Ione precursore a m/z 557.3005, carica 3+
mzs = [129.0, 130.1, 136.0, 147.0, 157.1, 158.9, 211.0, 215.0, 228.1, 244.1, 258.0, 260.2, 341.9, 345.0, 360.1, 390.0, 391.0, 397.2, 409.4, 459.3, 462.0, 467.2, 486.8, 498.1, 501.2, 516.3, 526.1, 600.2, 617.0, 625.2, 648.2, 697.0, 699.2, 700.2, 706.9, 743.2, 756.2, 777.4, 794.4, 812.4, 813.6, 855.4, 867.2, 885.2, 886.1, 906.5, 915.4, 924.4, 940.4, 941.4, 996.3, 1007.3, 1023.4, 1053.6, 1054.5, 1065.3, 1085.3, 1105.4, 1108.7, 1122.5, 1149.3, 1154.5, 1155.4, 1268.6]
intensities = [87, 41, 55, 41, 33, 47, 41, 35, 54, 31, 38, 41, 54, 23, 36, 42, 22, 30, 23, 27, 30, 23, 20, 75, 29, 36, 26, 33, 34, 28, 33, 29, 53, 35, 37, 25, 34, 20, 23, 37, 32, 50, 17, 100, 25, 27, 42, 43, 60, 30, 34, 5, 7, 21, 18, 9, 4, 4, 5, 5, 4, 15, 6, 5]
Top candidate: TGVSGNTIQLSTNHIK
Assignment confidence: secure
Calculated monoisotopic mass: 1668.8795 Da | Precursor mass error: +0.1 ppm | Share of listed intensity explained: 39% | Bonds covered: 12 of 15 | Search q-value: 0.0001 | Protein match: Piwi-like protein 1 (XELAEV_18014073mg, A0A974DSV2) | Position in protein: 119-134 | Measured neutral mass: 1668.880 Da
Peak identities: 129.0 = y1-H2O | 147.0 = y1 | 158.9 = b2 | 258.0 = b3 | 260.2 = y2 | 345.0 = b4 | 397.2 = y3 | 498.1 = b6-H2O | 516.3 = b6 | 600.2 = b7-NH3 | 697.0 = b14-H2O^2 | 699.2 = y6 | 706.9 = y13^2 | 756.2 = y14^2 | 794.4 = y7-H2O | 812.4 = y7 | 940.4 = y8 | 941.4 = y8 M+1 | 1053.6 = y9 | 1154.5 = y10 | 1155.4 = y10 M+1 | 1268.6 = y11

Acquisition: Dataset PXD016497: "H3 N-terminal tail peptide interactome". The biological material was derived from Xenopus laevis. Conditions of this sample: material: egg extract; extract: biotinylated H3.3 N-terminal tail peptide pull-down, streptavidin beads. Digestion enzyme: trypsin. The fragmentation method was HCD, and the measurements were made on Orbitrap Fusion. MS2 resolution: low (0.5 m/z tolerance).